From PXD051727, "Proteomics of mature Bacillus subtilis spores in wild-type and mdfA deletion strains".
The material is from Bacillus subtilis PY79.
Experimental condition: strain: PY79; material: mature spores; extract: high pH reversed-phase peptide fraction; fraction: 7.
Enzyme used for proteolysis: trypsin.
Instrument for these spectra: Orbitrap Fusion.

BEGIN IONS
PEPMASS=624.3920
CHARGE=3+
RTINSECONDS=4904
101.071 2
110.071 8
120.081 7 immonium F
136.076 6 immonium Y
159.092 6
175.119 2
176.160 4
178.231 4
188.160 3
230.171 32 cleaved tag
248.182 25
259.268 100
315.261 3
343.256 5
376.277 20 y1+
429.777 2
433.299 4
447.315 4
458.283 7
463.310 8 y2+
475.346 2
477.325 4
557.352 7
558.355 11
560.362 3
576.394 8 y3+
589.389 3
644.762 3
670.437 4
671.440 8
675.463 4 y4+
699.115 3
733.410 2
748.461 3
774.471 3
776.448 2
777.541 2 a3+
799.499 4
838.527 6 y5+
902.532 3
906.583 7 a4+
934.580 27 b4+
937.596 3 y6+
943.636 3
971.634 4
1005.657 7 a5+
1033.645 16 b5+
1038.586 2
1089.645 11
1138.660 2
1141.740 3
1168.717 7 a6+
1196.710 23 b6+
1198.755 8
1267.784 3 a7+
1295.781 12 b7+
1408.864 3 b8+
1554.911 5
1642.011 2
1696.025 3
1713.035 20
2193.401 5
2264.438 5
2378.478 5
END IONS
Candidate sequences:
1. (tmt)-FK(tmt)AEVYVLSK(tmt): very high
Modifications: a TMT 6/10/11-plex tag on the N-terminus, a TMT 6/10/11-plex tag on K2 and a TMT 6/10/11-plex tag on K10; Elemental formula: C81[13C]12H150N15[15N]3O21; Calculated monoisotopic mass: 1870.1537 Da; Precursor mass error: +0.3 ppm; Intensity explained: 38%; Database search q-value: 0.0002; From protein: Elongation factor Tu (tuf, P33166); Position in protein: 307-316; Order not fixed by the main ion series: F1-E4